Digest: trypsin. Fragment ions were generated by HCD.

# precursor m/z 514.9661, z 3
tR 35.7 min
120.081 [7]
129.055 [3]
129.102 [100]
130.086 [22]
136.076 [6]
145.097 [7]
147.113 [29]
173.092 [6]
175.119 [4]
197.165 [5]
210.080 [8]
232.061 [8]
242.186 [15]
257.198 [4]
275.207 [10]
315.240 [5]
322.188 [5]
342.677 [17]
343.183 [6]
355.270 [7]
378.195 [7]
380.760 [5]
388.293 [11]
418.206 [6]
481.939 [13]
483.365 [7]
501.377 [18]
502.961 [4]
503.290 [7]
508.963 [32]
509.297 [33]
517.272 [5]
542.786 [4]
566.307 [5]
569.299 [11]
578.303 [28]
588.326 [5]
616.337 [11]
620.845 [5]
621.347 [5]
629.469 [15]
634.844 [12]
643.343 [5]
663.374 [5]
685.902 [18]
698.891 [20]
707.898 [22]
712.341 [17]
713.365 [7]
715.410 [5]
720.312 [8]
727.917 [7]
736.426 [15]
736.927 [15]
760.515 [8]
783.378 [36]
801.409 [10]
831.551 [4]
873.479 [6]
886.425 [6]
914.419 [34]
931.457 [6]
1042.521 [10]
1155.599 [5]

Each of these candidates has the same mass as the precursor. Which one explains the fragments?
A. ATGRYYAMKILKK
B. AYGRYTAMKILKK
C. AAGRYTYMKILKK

A fits best. Ion matches (b and y): 20 for A, 18 for B and 16 for C.

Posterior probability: 99%
Peak assignments: y1 (147.113), y2 (275.207), y3 (388.293), y4 (501.377), y5 (629.469), y5 2+ (315.240), y6 (760.515), y6 2+ (380.760), y7 (831.551), y11 2+ (685.902), y12 2+ (736.426), b2 (173.092), b6 (712.341), b7 (783.378), b8 (914.419), b9 (1042.521), b10 (1155.599), b10 2+ (578.303), b11 2+ (634.844), b12 2+ (698.891), y1-H2O (129.102), y1-NH3 (130.086), y2-H2O (257.198), y4-H2O (483.365), y12-NH3 2+ (727.917), b10-H2O 2+ (569.299), a2 (145.097), a8 (886.425), prec-H2O 3+ (508.963), prec-NH3 3+ (509.297), internal KI (242.186), internal KIL (355.270), immonium Y (136.076), y12 2+ isotope (736.927)